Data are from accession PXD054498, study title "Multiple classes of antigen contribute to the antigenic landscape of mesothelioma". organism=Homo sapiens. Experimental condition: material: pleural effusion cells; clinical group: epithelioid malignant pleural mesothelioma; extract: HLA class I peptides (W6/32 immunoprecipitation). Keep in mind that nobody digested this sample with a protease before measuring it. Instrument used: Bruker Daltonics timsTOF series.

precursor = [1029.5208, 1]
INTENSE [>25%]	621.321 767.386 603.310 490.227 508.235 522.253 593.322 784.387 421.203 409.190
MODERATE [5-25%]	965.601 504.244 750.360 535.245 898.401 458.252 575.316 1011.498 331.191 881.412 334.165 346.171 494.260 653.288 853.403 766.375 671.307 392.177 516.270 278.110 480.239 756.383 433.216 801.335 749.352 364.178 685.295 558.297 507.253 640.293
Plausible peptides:
#1 VYTSGIYNI | very high, 99%
Mods: none
Error: -4.2 ppm
Backbone bonds with an ion: 6 of 8
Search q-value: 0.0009
Source protein: Tensin-1 (TNS1, Q9HBL0)
Precursor neutral mass: 1028.514 Da
Peak identities:
m/z 409.190: y3 +YNI
m/z 767.386: y7
m/z 364.178: b3 +VYT
m/z 508.235: b5 +SG
m/z 621.321: b6 +I
m/z 784.387: b7 +Y
m/z 898.401: b8 +N
m/z 749.352: y7-H2O
m/z 750.360: y7-NH3
m/z 433.216: b4-H2O
m/z 490.227: b5-H2O
m/z 603.310: b6-H2O
m/z 766.375: b7-H2O
m/z 881.412: b8-NH3
m/z 480.239: a5
m/z 593.322: a6
m/z 756.383: a7
m/z 1011.498: p-H2O
m/z 278.110: internal-YN
m/z 421.203: internal-SGIY